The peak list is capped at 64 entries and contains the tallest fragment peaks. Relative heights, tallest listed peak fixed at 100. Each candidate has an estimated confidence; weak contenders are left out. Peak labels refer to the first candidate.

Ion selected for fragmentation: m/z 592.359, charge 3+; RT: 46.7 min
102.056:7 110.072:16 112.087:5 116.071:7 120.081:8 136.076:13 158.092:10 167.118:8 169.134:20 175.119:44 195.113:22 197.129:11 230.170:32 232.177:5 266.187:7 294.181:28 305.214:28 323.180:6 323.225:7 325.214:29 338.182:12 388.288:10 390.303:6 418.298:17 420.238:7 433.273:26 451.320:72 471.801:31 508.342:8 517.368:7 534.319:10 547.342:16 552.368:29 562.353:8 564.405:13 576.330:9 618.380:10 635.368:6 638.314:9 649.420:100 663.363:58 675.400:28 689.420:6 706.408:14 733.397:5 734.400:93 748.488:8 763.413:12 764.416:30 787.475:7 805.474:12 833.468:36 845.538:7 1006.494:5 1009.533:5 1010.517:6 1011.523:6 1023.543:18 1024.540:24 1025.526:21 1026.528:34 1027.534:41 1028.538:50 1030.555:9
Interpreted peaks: 451.32 -> y(1); 552.37 -> y(2); 649.42 -> y(3); 325.21 -> y(3)^2; 748.49 -> y(4); 845.54 -> y(5); 471.80 -> y(6)^2; 433.27 -> b(1); 534.32 -> b(2); 663.36 -> b(3); 734.40 -> b(4); 833.47 -> b(5); 635.37 -> a(3); 706.41 -> a(4); 805.47 -> a(5); 167.12 -> internal PP-CO; 169.13 -> internal VP-CO; 195.11 -> internal PP; 197.13 -> internal VP; 294.18 -> internal VPP; 102.06 -> immonium E; 305.21 -> tag ion
Candidate sequences:
1) (+304.21)-QTEAVPPVPTK(+304.21) - 99%
Formula: C68[13C]14H137N15[15N]4O23
Explained intensity: 52%
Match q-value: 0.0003
Stretches of unproven order: none

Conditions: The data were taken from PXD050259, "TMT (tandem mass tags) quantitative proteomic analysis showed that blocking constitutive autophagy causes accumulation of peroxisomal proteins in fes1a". The sample was obtained from Arabidopsis thaliana. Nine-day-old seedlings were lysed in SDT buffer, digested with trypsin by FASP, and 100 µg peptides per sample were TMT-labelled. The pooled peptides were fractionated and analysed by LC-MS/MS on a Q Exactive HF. Recorded for this sample: material: seedlings; medium: MS solid medium. Protease: trypsin. Instrument = Q Exactive HF; fragmentation = HCD.